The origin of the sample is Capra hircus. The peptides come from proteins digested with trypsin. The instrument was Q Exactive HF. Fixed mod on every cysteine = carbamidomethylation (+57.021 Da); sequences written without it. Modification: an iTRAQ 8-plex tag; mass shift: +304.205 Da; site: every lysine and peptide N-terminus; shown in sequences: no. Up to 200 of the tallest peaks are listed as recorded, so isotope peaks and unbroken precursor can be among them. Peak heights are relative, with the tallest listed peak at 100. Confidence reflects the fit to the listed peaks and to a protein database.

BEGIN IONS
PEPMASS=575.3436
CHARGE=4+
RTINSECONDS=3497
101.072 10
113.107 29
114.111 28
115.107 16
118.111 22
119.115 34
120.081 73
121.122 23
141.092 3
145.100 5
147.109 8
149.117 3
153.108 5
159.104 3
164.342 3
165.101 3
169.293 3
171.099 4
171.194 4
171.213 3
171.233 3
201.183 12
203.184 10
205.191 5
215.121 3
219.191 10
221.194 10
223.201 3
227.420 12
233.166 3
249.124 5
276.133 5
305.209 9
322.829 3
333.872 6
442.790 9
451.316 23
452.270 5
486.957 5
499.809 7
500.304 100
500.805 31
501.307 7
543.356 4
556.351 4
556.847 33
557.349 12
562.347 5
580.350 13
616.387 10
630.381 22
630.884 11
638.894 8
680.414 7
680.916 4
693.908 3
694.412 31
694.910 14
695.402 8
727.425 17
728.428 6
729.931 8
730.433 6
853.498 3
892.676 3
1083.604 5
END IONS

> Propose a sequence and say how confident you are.
FKDIFQAIFEK, near certain

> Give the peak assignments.
ion	m/z
y1	451.316
y2	580.350
y3	727.425
b1	452.270
b2(2+)	442.790
b3(2+)	500.304
b4(2+)	556.847
b5(2+)	630.381
b6(2+)	694.412
b7(2+)	729.931
y2-H2O	562.347
int(FQ)	276.133
immonium Q	101.072
intact tag	305.209
tag reporter	113.107
tag reporter	114.111
tag reporter	115.107
tag reporter	118.111
tag reporter	119.115
tag reporter	121.122
b3(2+) iso1	500.805
b3(2+) iso2	501.307
b4(2+) iso1	557.349
b5(2+) iso1	630.884
b6(2+) iso1	694.910
y3 iso1	728.428
b7(2+) iso1	730.433

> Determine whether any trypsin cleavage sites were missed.
The peptide has 1, after K2.

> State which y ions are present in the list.
y1, y2 and y3.

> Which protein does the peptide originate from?
Isocitrate dehydrogenase [NADP] (IDH2, A0A452DQC8), residues 262 to 272.

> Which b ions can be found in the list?
b1, b2, b3, b4, b5, b6 and b7.